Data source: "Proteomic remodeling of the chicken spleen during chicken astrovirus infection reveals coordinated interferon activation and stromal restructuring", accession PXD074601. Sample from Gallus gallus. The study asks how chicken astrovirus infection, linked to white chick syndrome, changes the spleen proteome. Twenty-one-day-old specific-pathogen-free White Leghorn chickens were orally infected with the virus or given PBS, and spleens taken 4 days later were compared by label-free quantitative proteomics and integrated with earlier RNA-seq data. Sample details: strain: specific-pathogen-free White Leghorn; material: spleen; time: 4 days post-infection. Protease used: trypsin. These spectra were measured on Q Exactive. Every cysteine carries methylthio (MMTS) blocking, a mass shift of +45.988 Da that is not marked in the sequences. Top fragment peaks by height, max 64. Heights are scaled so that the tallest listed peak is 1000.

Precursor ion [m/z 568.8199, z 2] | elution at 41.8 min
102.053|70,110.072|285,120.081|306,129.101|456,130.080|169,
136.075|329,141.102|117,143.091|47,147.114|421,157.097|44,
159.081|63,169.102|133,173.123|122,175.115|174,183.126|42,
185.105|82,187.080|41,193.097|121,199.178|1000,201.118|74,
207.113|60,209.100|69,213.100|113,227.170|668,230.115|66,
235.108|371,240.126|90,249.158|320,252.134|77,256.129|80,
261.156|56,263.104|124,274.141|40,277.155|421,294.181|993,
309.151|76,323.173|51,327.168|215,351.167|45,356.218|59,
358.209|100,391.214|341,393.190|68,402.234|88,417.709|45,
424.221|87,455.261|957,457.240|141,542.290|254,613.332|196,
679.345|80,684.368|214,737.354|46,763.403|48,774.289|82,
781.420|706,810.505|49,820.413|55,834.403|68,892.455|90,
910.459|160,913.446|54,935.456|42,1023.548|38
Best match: LLEPAASPPNK
Confidence: 99%
Alternative assignments: n/a
Mods: none | Theoretical neutral mass: 1135.6237 Da | Precursor mass error: +1.3 ppm | Cleavages seen: 10 of 10 | Protein: Ragulator complex protein LAMTOR1 (LAMTOR1, A0A8V0XD39) | Position in protein: 35-45 | Measured neutral mass: 1135.625 Da
Fragment annotation:
E immonium: 102.053
y(1)-H2O: 129.101
y(1): 147.114
a(2): 199.178
AAS internal: 230.115
ASP internal: 256.129
y(2): 261.156
PAAS internal: 327.168
b(3): 356.218
y(3): 358.209
y(8) 2+: 391.214
PAASP internal: 424.221
y(4): 455.261
y(5): 542.290
y(6): 613.332
y(7): 684.368
y(8)-H2O: 763.403
y(8): 781.420
y(9)-H2O: 892.455
y(9): 910.459
y(10): 1023.548